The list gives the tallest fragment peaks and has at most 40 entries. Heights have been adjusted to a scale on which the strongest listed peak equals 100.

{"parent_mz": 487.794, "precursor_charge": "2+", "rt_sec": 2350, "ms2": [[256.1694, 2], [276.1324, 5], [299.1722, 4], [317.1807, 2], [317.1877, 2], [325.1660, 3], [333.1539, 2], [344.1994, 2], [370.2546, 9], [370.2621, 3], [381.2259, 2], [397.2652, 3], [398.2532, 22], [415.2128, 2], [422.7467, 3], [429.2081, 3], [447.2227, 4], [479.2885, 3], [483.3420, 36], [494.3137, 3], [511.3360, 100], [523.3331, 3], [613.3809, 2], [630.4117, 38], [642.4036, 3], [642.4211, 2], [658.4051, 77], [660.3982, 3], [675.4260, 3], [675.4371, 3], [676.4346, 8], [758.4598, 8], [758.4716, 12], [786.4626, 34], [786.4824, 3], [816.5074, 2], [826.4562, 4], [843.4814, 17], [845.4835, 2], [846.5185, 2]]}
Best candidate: RGIALFQGL
Chance of being right: 99%
Chemical formula: C45H75N13O11; Theoretical neutral mass: 973.5709 Da; Explained intensity: 85%; Bond coverage: 5 of 8; Organism: Mus musculus; Residues the ladder does not order: R1-A4
Ions assigned:
317.1807: y3
398.2532: b4
511.3360: b5
256.1694: b5++
658.4051: b6
786.4626: b7
843.4814: b8
299.1722: y3-H2O
447.2227: y4-NH3
381.2259: b4-NH3
494.3137: b5-NH3
826.4562: b8-NH3
370.2546: a4
483.3420: a5
630.4117: a6
758.4716: a7
479.2885: precursor-NH3++
276.1324: internal FQ
333.1539: internal FQG

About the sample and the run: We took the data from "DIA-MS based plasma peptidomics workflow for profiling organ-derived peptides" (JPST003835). The analysed material came from Mus musculus. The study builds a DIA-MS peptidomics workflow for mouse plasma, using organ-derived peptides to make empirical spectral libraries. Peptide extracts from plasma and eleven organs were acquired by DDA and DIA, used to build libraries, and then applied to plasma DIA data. Sample details: material: plasma; extract: endogenous peptide extract. Keep in mind that nobody digested this sample with a protease before measuring it. MS/MS acquired on timsTOF HT.